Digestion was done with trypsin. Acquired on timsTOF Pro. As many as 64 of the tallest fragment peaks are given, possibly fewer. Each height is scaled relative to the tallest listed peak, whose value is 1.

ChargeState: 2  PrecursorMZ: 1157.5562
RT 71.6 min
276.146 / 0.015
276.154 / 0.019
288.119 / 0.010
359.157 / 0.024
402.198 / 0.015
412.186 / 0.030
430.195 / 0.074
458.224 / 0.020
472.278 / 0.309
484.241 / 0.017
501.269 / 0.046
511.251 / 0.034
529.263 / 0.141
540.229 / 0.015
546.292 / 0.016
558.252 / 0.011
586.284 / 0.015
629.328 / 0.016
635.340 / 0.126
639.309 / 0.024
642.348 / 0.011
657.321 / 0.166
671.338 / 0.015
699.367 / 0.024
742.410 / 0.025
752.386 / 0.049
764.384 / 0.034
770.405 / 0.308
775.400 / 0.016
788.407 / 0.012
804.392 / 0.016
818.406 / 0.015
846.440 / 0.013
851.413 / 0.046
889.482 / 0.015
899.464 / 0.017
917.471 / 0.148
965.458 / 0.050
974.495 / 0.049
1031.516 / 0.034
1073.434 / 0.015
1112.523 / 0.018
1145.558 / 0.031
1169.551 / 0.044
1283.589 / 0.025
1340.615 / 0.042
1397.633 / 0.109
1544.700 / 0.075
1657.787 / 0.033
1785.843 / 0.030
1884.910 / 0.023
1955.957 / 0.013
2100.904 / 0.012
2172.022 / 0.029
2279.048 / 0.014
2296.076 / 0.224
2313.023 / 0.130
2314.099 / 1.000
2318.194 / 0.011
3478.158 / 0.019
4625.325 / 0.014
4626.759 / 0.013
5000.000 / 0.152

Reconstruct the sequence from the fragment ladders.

At charge 2+, a precursor m/z of 1157.5562 gives a neutral mass of 2313.098 Da.

y series, reading in from the C-terminus, initial value water plus a proton (19.018):
y2 276.154: +257.136 = a gap (could be A + W, or E + K, or R + T, in either order)
y4 472.278: +196.124 = a gap (could be P + V, in either order)
y5 635.340: +163.062 = Y
y6 764.384: +129.044 = E
y7 851.413: +87.029 = S
y8 965.458: +114.045 = N
y9 1112.523: +147.065 = F
y10 1169.551: +57.028 = G
y11 1283.589: +114.038 = N
y12 1340.615: +57.026 = G
y13 1397.633: +57.018 = G
y14 1544.700: +147.067 = F
y15 1657.787: +113.087 = L/I
y16 1785.843: +128.056 = Q
y17 1884.910: +99.067 = V
y18 1955.957: +71.047 = A
y20 2172.022: +216.065 = a gap (could be D + T, or E + S, in either order)
What remains between the final y ion and the whole peptide (MH+)? 142.08 = a gap consistent with A + A

The b series goes from the N-terminus, and its starting value is a proton (1.007):
b(n) 359.157: +358.150 = a gap (residues unknown)
b(n) 430.195: +71.038 = A
b(n) 529.263: +99.068 = V
b(n) 657.321: +128.058 = Q
b(n) 770.405: +113.084 = L/I
b(n) 917.471: +147.066 = F
b(n) 974.495: +57.024 = G
b(n) 1031.516: +57.021 = G
b(n) 1145.558: +114.042 = N

These singly charged ions give only part of the sequence: <142.08><216.065>AVQLFGGNGFNSEY<196.124><257.136>. I and L are not distinguished.

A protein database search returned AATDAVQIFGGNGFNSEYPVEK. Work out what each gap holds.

The gap of 142.08 is AA, calculated 142.074.
The gap of 216.065 is TD, calculated 216.075.
The gap of 196.124 is PV, calculated 196.121.
The gap of 257.136 is EK, calculated 257.138.
Its calculated mass is 2313.091 Da, and the precursor gives 2313.098.

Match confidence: near certain, 99%
Peak identities:
276.154	y2
472.278	y4
635.340	y5
764.384	y6
851.413	y7
965.458	y8
1112.523	y9
1169.551	y10
1283.589	y11
1340.615	y12
1397.633	y13
1544.700	y14
1657.787	y15
1785.843	y16
1884.910	y17
1955.957	y18
2172.022	y20
359.157	b4
430.195	b5
529.263	b6
657.321	b7
770.405	b8
917.471	b9
974.495	b10
1031.516	b11
1145.558	b12
412.186	b5-H2O
511.251	b6-H2O
639.309	b7-H2O
752.386	b8-H2O
899.464	b9-H2O
402.198	a5
501.269	a6
629.328	a7
742.410	a8
889.482	a9
2314.099	p
288.119	internal ATD